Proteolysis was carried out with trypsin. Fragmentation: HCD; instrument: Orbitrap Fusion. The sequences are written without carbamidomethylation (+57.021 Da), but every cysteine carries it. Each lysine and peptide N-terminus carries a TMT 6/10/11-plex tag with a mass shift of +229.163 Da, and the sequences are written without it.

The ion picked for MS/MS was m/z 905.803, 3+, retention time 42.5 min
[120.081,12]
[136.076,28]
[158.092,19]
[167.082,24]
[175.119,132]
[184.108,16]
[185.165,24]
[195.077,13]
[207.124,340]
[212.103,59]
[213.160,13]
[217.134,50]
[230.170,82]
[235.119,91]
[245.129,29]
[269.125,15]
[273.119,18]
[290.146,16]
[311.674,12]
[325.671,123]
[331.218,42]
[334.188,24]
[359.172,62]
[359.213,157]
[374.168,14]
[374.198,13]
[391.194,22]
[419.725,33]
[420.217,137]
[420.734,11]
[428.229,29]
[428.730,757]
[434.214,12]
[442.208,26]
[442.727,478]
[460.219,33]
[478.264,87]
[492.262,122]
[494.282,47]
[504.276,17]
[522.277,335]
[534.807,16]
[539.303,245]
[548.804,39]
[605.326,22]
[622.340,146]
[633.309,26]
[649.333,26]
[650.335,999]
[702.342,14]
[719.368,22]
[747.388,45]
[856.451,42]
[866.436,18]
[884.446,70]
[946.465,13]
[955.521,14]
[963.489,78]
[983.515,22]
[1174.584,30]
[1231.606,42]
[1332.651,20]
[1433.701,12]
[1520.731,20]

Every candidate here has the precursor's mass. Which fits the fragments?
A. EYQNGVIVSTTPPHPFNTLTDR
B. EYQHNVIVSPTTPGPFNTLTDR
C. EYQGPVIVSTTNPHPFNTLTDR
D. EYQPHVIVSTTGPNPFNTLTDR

D, peptide EYQPHVIVSTTGPNPFNTLTDR.

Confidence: near certain, 99%
Peak annotations:
650.335,b3
442.727,b5++
207.124,int. PH-CO
522.277,b2
359.213,b1
622.340,a3
175.119,y1
492.262,b6++
235.119,int. PH
230.170,intact tag
963.489,y8
884.446,b5
359.172,int. NPF
212.103,int. PN
217.134,int. PF-CO
494.282,a2
747.388,b4
856.451,a5
1231.606,y11
331.218,a1
548.804,b7++
460.219,int. PFNT
1174.584,y10
245.129,int. PF
136.076,Imm-Y
633.309,b3-NH3
334.188,int. PHV
185.165,int. VI-CO
605.326,y5
983.515,b6
719.368,y6
391.194,y3
1332.651,y12
1520.731,y14
158.092,y1-NH3
273.119,y2-NH3
866.436,y7
504.276,y4
290.146,y2
184.108,int. PN-CO
269.125,int. GPN
374.168,y3-NH3
702.342,y6-NH3
955.521,a6
946.465,y8-NH3
213.160,int. VI
1433.701,y13
120.081,Imm-F
434.214,b5-NH3++